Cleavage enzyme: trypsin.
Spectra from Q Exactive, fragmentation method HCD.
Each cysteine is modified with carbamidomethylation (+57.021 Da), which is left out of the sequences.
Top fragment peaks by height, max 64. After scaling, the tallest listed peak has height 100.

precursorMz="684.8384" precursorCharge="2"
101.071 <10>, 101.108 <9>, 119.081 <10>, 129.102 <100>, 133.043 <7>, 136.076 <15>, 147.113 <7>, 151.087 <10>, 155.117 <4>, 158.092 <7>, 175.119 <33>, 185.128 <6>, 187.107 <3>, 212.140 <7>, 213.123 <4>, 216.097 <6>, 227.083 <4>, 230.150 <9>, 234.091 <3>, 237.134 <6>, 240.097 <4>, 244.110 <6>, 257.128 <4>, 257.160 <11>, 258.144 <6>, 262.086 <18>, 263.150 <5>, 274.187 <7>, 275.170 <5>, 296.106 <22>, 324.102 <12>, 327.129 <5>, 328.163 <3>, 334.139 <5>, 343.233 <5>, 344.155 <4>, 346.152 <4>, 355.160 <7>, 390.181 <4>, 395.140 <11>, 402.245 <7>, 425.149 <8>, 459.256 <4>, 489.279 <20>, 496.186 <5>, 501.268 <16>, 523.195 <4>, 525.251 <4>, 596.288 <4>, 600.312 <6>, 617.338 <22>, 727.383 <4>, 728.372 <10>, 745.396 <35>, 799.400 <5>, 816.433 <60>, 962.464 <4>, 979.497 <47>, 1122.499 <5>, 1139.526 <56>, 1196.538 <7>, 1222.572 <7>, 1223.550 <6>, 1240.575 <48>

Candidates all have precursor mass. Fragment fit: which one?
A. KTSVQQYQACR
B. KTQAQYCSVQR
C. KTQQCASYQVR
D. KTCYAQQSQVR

Pick D, KTCYAQQSQVR. Matching the b and y ions to the spectrum gives 4 for A, 6 for B, 6 for C and 12 for D.

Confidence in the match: 99%
Ions assigned: 101.071 [imm(Q)]; 101.108 [a1]; 133.043 [imm(C(cam))]; 136.076 [imm(Y)]; 158.092 [y1-NH3]; 175.119 [y1]; 212.140 [b2-H2O]; 213.123 [b2-NH3]; 216.097 [int(QS)]; 230.150 [b2]; 234.091 [int(TC-CO)]; 257.160 [y2-NH3]; 262.086 [int(TC)]; 274.187 [y2]; 296.106 [int(CY-CO)]; 324.102 [int(CY)]; 328.163 [int(AQQ)]; 344.155 [int(QQS)]; 390.181 [b3]; 395.140 [int(CYA)]; 402.245 [y3]; 425.149 [int(TCY)]; 489.279 [y4]; 496.186 [int(TCYA)]; 523.195 [int(CYAQ)]; 600.312 [y5-NH3]; 617.338 [y5]; 727.383 [y6-H2O]; 728.372 [y6-NH3]; 745.396 [y6]; 799.400 [y7-NH3]; 816.433 [y7]; 962.464 [y8-NH3]; 979.497 [y8]; 1122.499 [y9-NH3]; 1139.526 [y9]; 1222.572 [y10-H2O]; 1223.550 [y10-NH3]; 1240.575 [y10]